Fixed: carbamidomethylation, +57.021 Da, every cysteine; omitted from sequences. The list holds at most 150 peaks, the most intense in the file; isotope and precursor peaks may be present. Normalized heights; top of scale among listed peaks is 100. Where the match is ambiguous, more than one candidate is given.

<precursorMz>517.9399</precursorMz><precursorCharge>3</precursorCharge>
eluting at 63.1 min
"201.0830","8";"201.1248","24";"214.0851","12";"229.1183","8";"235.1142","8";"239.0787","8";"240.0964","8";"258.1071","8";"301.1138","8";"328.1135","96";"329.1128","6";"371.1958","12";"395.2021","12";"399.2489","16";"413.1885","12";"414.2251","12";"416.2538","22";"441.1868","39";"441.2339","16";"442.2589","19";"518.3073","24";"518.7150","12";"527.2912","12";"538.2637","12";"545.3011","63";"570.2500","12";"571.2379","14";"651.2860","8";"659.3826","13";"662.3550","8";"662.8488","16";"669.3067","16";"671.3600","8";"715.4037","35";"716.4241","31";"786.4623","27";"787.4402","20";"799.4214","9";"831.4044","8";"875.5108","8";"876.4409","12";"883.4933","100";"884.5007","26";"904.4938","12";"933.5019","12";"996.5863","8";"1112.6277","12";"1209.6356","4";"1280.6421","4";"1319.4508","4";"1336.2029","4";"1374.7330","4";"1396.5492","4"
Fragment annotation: {"416.2538": "y3", "545.3011": "y4", "715.4037": "y6", "786.4623": "y7", "883.4933": "y8", "442.2589": "y8++", "996.5863": "y9", "662.3550": "y12++", "229.1183": "b2", "669.3067": "b6", "527.2912": "y4-H2O", "651.2860": "b6-H2O", "201.1248": "a2", "240.0964": "int(EQ-H2O)", "258.1071": "int(EQ)", "328.1135": "int(PDD)", "884.5007": "y8 13C"}
Proposed sequence: EVPDDLPAGLEQLR
Estimated confidence: confident
Modifications: none | Elemental formula: C67H110N18O24 | Monoisotopic mass: 1550.7940 Da | Precursor mass error: +2.5 ppm | Share of listed intensity explained: 53% | Backbone bonds with an ion: 7 of 13 | Order not fixed by the main ion series: E1-V2, P3-D5, G9-L10, Q12-R14

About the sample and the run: The sample was taken from Oncorhynchus mykiss. Recorded for this sample: material: posterior intestinal mucosa; treatment: mock exposure (sterile tryptic soya broth); time: 3 days post exposure; extract: FASP tryptic digest. enzyme=trypsin. For these measurements the instrument was TripleTOF 5600.